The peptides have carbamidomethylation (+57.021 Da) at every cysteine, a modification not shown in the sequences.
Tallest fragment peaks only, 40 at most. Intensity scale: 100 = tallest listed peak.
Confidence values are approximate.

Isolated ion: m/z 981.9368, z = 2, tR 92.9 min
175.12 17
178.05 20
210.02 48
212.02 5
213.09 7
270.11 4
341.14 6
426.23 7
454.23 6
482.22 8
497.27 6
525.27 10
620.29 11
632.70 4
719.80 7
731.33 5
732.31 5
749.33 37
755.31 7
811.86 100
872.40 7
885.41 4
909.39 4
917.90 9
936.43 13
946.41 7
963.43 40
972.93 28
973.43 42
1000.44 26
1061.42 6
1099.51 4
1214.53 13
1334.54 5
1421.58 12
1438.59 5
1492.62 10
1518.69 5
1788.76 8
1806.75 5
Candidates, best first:
- AGPDLASCLDVDECRER - 99%
Calculated monoisotopic mass: 1961.8571 Da
Mass error: +1.0 ppm
Bond coverage: 11 of 16
Protein's organism: Homo sapiens
Precursor neutral mass: 1961.859 Da
Order taken from the database: P3-D4, S7-L9, C14-E16
Matched peaks:
175.12 17 y1
178.05 20 none
210.02 48 none
212.02 5 none
213.09 7 internal PD
270.11 4 internal GPD
341.14 6 b4
426.23 7 a5
454.23 6 b5
482.22 8 none
497.27 6 a6
525.27 10 b6
620.29 11 y4
632.70 4 none
719.80 7 y11++
731.33 5 y5-H2O
732.31 5 y5-NH3
749.33 37 y5
755.31 7 y12++
811.86 100 y13++
872.40 7 none
885.41 4 b9
909.39 4 y15-NH3++
917.90 9 y15++
936.43 13 none
946.41 7 y16++
963.43 40 y7
972.93 28 prec-H2O++
973.43 42 prec-NH3++
1000.44 26 b10
1061.42 6 y8-NH3
1099.51 4 b11
1214.53 13 b12
1334.54 5 y10-NH3
1421.58 12 y11-NH3
1438.59 5 y11
1492.62 10 y12-NH3
1518.69 5 none
1788.76 8 b16
1806.75 5 none

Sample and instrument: Species in the dataset: Homo sapiens and Mus musculus. The proteins underwent trypsin digestion. Acquisition was done on Q Exactive.